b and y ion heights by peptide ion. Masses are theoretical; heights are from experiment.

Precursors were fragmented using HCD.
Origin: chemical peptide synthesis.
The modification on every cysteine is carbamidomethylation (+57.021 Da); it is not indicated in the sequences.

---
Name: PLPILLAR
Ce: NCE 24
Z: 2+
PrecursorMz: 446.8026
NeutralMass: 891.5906
x: [175.119, 211.144, 246.156, 308.197, 341.734, 359.240, 398.276, 421.281, 472.324, 585.408, 682.461, 795.545]
ab: [0.01, 0.36, 0.01, 0.01, 0.80, 0.03, 0.04, 0.01, 0.12, 0.04, 1.00, 0.02]
assignment: ["y1", "b2", "y2", "b3", "y6^2+", "y3", "y7^2+", "b4", "y4", "y5", "y6", "y7"]

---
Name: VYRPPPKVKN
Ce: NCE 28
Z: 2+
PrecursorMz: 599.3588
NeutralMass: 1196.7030
x: [261.156, 263.139, 360.224, 419.240, 419.750, 468.293, 469.285, 533.332, 682.425, 779.477, 838.493, 937.562]
ab: [0.24, 0.02, 0.07, 0.24, 0.05, 0.03, 0.16, 1.00, 0.02, 0.16, 0.19, 0.38]
assignment: ["y2", "b2", "y3", "b3", "b7^2+", "y8^2+", "b8^2+", "b9^2+", "y6", "y7", "b7", "b8"]

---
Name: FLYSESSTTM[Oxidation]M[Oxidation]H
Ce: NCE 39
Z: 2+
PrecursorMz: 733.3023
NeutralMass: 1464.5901
x: [156.077, 261.160, 303.112, 370.141, 424.223, 450.148, 511.255, 551.195, 652.243, 739.275, 826.307, 955.350, 1042.382, 1205.445]
ab: [0.80, 1.00, 0.40, 0.01, 0.03, 0.20, 0.01, 0.14, 0.07, 0.06, 0.08, 0.02, 0.04, 0.02]
assignment: ["y1", "b2", "y2", "y6^2+", "b3", "y3", "b4", "y4", "y5", "y6", "y7", "y8", "y9", "y10"]

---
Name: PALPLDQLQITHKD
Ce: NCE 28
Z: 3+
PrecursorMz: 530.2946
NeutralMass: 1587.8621
x: [134.045, 169.097, 200.103, 250.627, 262.140, 282.181, 307.169, 371.198, 399.199, 427.740, 491.769, 500.246, 549.283, 605.825, 607.345, 613.330, 654.351, 710.893, 728.420, 735.404, 741.389, 746.412, 848.488, 854.473, 976.546, 982.532, 1097.559, 1210.643, 1307.695]
ab: [0.03, 0.45, 0.01, 0.01, 0.10, 0.27, 0.02, 0.05, 0.09, 0.06, 0.05, 0.16, 0.04, 0.04, 0.12, 0.19, 1.00, 0.33, 0.01, 0.21, 0.20, 0.14, 0.04, 0.09, 0.03, 0.02, 0.04, 0.01, 0.01]
assignment: ["y1", "b2", "y3^2+", "y4^2+", "y2", "b3", "y5^2+", "y6^2+", "y3", "y7^2+", "y8^2+", "y4", "y9^2+", "y10^2+", "b6", "y5", "y11^2+", "y12^2+", "b13^2+", "b7", "y6", "y13^2+", "b8", "y7", "b9", "y8", "y9", "y10", "y11"]

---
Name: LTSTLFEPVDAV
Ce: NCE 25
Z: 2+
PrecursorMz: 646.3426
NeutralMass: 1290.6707
x: [118.086, 189.123, 215.139, 304.150, 403.219, 500.271, 516.303, 629.314, 663.371, 792.414, 889.467, 988.535, 1103.562, 1174.599]
ab: [0.27, 0.29, 0.16, 0.23, 0.09, 1.00, 0.12, 0.28, 0.15, 0.33, 0.04, 0.06, 0.20, 0.10]
assignment: ["y1", "y2", "b2", "y3", "y4", "y5", "b5", "y6", "b6", "b7", "y8", "b9", "b10", "b11"]

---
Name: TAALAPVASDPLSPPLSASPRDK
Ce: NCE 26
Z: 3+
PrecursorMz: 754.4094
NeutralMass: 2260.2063
x: [147.113, 173.092, 244.129, 357.213, 428.250, 534.296, 577.812, 602.326, 682.880, 819.428, 917.489, 953.007, 1045.068, 1067.584, 1154.616, 1364.753]
ab: [0.10, 0.18, 0.33, 0.11, 0.23, 0.20, 0.05, 0.06, 0.09, 0.16, 1.00, 0.24, 0.07, 0.18, 0.06, 0.11]
assignment: ["y1", "b2", "b3", "b4", "b5", "y10^2+", "y11^2+", "y5", "y13^2+", "y16^2+", "y18^2+", "y19^2+", "y21^2+", "y10", "y11", "y13"]

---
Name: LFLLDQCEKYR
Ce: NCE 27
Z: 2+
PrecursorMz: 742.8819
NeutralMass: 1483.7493
x: [175.119, 261.160, 338.182, 374.244, 442.208, 466.277, 487.328, 499.722, 556.264, 595.320, 602.355, 612.806, 686.340, 730.413, 755.350, 883.409, 998.436, 1019.487, 1111.520, 1147.582, 1224.604, 1310.645]
ab: [0.14, 0.95, 0.15, 0.60, 0.03, 0.14, 0.05, 0.11, 0.40, 0.11, 0.09, 1.00, 0.54, 0.03, 0.22, 0.36, 0.81, 0.02, 0.59, 0.03, 0.41, 0.04]
assignment: ["y1", "b2", "y2", "b3", "y6^2+", "y3", "b4", "y7^2+", "y8^2+", "y4", "b5", "y9^2+", "y10^2+", "b6", "y5", "y6", "y7", "b8", "y8", "b9", "y9", "b10"]